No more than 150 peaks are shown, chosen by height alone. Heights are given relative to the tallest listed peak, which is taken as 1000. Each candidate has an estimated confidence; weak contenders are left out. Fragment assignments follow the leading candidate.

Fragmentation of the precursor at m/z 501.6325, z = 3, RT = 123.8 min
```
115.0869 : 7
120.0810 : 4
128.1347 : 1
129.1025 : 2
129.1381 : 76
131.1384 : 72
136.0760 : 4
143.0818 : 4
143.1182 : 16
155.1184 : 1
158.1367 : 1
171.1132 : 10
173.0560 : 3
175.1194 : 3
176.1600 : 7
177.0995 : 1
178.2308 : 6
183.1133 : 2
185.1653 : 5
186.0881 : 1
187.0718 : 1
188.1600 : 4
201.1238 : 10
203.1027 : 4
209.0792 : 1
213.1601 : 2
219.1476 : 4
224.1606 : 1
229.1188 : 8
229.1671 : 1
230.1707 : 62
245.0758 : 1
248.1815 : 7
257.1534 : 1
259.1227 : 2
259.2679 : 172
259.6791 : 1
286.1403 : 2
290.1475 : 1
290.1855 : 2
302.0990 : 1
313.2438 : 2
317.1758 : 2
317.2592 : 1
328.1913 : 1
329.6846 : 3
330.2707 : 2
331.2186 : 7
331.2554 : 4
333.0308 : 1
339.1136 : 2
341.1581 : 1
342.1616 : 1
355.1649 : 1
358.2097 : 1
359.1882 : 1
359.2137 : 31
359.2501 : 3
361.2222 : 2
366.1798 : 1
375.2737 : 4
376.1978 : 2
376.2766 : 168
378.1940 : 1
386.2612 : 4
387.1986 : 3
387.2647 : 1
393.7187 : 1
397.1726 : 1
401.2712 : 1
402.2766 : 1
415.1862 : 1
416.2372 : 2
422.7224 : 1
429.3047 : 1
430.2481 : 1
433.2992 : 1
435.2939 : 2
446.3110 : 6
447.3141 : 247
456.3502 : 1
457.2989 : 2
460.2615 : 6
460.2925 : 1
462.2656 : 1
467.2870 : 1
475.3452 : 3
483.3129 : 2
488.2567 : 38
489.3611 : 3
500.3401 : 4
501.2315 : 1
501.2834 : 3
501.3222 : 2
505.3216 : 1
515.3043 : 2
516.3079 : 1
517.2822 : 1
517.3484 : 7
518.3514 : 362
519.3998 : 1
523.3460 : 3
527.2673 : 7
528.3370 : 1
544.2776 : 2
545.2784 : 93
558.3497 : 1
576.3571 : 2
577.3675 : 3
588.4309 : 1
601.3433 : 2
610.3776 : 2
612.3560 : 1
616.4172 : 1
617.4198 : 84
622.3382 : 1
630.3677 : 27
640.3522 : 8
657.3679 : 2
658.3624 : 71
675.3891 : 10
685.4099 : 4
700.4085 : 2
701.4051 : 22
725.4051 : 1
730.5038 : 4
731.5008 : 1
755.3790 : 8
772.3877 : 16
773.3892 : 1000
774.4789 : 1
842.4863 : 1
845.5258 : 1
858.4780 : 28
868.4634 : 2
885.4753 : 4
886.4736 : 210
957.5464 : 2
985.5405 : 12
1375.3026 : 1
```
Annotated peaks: 773.39 [b5] | 518.35 [y3] | 447.31 [y2] | 886.47 [b6] | 376.28 [y1] | 545.28 [b3] | 617.42 [y4] | 129.14 [tag reporter] | 131.14 [tag reporter] | 658.36 [b4] | 230.17 [tag ion] | 488.26 [b2] | 359.21 [b1] | 858.48 [a6] | 630.37 [a4] | 143.12 [internal GL-CO] | 985.54 [b7] | 171.11 [internal GL] | 201.12 [internal LD-CO] | 640.35 [b4-H2O] | 229.12 [internal LD] | 755.38 [b5-H2O] | 115.09 [internal AA-CO] | 331.22 [a1] | 527.27 [b3-H2O] | 460.26 [a2] | 185.17 [internal IV-CO] | 500.34 [y3-H2O] | 730.50 [y5] | 143.08 [internal AA] | 359.25 [y1-NH3] | 868.46 [b6-H2O] | 213.16 [internal IV] | 286.14 [internal GLD] | 957.55 [a7] | 429.30 [y2-H2O] | 224.16 [y2^2] | 128.13 [tag reporter] | 517.28 [a3] | 415.19 [internal EGLD] | 845.53 [y6] | 259.68 [y3^2] | 187.07 [internal EG] | 731.50 [y5 M+1]
Ranked matches:
  (tmt)-EEGLDIVAAK(tmt) | 99%
Modifications: a TMT 6/10/11-plex tag on the N-terminus and a TMT 6/10/11-plex tag on K10 | Monoisotopic mass: 1501.8758 Da | Intensity explained: 87% | Backbone bonds with an ion: 9 of 9 | Species: Bacillus subtilis | Measured neutral mass: 1501.876 Da

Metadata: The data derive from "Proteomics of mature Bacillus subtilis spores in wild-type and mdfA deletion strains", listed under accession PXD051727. organism=Bacillus subtilis PY79. Recorded for this sample: strain: PY79; material: mature spores; extract: high pH reversed-phase peptide fraction; fraction: 1. The protease used was trypsin. Instrument = Orbitrap Fusion.